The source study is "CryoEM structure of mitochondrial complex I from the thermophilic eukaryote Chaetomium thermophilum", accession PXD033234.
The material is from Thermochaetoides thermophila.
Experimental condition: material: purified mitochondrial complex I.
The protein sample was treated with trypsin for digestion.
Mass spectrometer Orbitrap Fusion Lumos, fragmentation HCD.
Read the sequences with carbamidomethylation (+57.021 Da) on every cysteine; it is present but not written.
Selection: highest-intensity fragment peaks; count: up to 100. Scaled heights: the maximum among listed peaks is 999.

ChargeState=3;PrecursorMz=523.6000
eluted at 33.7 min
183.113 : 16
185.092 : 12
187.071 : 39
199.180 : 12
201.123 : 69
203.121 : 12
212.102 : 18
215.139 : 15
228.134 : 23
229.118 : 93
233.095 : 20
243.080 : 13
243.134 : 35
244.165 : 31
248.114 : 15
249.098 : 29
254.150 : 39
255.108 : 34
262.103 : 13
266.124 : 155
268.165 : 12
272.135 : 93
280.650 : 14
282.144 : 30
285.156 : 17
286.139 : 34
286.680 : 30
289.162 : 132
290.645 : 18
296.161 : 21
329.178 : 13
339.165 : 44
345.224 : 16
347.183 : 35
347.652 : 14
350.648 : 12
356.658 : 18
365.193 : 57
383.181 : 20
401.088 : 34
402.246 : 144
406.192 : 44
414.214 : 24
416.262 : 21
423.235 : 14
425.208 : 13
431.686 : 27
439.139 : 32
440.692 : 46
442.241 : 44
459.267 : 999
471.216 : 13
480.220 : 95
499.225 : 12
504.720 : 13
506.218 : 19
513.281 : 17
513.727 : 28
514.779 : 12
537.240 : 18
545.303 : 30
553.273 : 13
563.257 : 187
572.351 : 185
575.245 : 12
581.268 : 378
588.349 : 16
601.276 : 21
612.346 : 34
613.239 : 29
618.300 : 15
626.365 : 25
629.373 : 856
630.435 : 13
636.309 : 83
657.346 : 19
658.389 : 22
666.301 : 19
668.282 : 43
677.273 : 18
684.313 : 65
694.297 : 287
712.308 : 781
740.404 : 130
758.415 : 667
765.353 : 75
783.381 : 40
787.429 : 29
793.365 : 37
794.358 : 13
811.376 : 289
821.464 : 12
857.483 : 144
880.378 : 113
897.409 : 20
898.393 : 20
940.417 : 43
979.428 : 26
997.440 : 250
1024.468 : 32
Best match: HQVDTMVEGIGINR, 0.99
Modifications: none
Matched intensity: 82%
Bonds covered: 11 of 13
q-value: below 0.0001
Protein: Cysteine synthase 2 (CTHT_0060870, G0SF56)
Residues the ladder does not order: H1-Q2, N13-R14
Marked peaks: y2 289.16, y3 402.25, y4 459.27, y5 572.35, y5(2+) 286.68, y6 629.37, y7 758.42, y8 857.48, b2 266.12, b3 365.19, b4 480.22, b5 581.27, b6 712.31, b6(2+) 356.66, b7 811.38, b7(2+) 406.19, b8 940.42, b9 997.44, b9(2+) 499.23, y2-NH3 272.14, y4-NH3 442.24, y6-NH3 612.35, y7-H2O 740.40, b2-H2O 248.11, b2-NH3 249.10, b3-H2O 347.18, b5-H2O 563.26, b6-H2O 694.30, b6-H2O(2+) 347.65, b7-H2O 793.37, b9-H2O 979.43, a5 553.27, a6 684.31, a7 783.38, internal EG 187.07, internal VE-CO 201.12, internal QV 228.13, internal VE 229.12, internal TM 233.10, internal GIN 285.16, internal VEG 286.14